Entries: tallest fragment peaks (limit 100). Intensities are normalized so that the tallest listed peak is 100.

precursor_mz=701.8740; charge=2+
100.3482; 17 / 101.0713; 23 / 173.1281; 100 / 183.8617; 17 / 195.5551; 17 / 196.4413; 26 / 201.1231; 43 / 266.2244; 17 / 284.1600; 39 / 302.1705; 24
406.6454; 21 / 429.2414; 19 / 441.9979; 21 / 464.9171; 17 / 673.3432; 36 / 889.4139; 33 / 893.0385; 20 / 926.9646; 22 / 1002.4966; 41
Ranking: {"SITVIDTPGWWK": "fairly confident"}
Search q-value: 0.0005 | Order taken from the database: S1-I2, D6-T7, P8-K12
Peak annotations: a2 = 173.1281, b2 = 201.1231, y8 = 1002.4966, b3-H2O = 284.1600, y5 = 673.3432, y7 = 889.4139, b3 = 302.1705

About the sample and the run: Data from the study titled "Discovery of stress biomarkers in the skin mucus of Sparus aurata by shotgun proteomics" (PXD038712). Source organism: Sparus aurata. Experimental condition: material: skin mucus; treatment: hypoxia. Proteins were digested with trypsin. The instrument was Q Exactive.